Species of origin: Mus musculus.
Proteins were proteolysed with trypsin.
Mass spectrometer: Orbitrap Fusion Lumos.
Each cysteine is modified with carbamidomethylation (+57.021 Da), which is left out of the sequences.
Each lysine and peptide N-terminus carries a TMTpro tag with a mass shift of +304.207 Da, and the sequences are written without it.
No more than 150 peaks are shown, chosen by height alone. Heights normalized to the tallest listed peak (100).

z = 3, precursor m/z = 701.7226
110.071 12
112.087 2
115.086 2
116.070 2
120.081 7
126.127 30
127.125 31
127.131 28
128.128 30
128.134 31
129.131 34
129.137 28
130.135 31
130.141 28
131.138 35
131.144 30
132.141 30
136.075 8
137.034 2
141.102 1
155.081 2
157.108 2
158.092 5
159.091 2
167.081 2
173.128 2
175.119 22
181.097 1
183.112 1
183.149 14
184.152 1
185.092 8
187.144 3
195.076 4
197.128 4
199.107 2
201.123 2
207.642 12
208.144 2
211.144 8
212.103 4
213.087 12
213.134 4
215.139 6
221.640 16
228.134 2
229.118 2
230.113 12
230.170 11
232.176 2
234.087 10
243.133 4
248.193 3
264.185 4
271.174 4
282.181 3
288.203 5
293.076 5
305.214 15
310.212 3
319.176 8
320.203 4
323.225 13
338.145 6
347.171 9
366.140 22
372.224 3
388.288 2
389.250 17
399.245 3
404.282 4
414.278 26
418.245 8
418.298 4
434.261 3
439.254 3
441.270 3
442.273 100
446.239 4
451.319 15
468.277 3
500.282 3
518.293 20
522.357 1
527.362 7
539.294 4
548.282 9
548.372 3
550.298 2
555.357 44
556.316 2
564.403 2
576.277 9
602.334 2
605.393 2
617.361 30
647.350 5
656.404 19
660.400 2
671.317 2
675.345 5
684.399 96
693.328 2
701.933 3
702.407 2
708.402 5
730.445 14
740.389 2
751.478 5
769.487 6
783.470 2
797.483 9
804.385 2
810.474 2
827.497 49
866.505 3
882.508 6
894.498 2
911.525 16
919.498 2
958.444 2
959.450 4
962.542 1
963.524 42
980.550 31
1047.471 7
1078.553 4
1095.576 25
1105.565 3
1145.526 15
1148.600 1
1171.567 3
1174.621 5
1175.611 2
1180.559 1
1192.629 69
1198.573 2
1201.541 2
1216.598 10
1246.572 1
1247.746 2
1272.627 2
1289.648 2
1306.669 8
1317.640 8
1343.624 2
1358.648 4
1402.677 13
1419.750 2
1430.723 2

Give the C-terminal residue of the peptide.
R (arginine).

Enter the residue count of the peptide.
Residues: 15.

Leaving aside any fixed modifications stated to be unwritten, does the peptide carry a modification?
Yes, the peptide bears oxidation on H8.

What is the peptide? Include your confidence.
HLEINPDH[+15.9949]PIVETLR, probability 0.90

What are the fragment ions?
y1 175.119 | y2 288.203 | y3 389.250 | y4 518.293 | y5 617.361 | y6 730.445 | y7 827.497 | y8 980.550 | y9 1095.576 | y10 1192.629 | y11 1306.669 | y12 1419.750 | b1 442.273 | b1^2+ 221.640 | b2 555.357 | b3 684.399 | b4 797.483 | b4^2+ 399.245 | b5 911.525 | y1-18 157.108 | y1-17 158.092 | y2-17 271.174 | y3-17 372.224 | y4-18 500.282 | y7-17 810.474 | y8-18 962.542 | y8-17 963.524 | y9-17 1078.553 | y10-18 1174.621 | y11-17 1289.648 | b5-17 894.498 | a1 414.278 | a2 527.362 | a3 656.404 | a4 769.487 | int PI-28 183.149 | int PD-28 185.092 | int TL-28 187.144 | int TL-18 197.128 | int VE-28 201.123 | int PI 211.144 | int NP 212.103 | int PD 213.087 | int TL 215.139 | int IN 228.134 | int VE 229.118 | int LE 243.133 | int PIV 310.212 | int PDH[+15.9949] 366.140 | int PIVE 439.254 | int PDH[+15.9949]PI 576.277 | int PDH[+15.9949]PIV 675.345 | imm. H 110.071 | imm. R-17 112.087 | cleaved tag 305.214 | reporter ion 126.127 | reporter ion 127.125 | reporter ion 127.131 | reporter ion 128.128 | reporter ion 128.134 | reporter ion 129.131 | reporter ion 129.137 | reporter ion 130.135 | reporter ion 130.141 | reporter ion 131.138 | reporter ion 131.144 | reporter ion 132.141 | int PI-28 isotope 184.152

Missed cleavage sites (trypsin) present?
No site was missed.

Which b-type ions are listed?
b1, b2, b3, b4 and b5.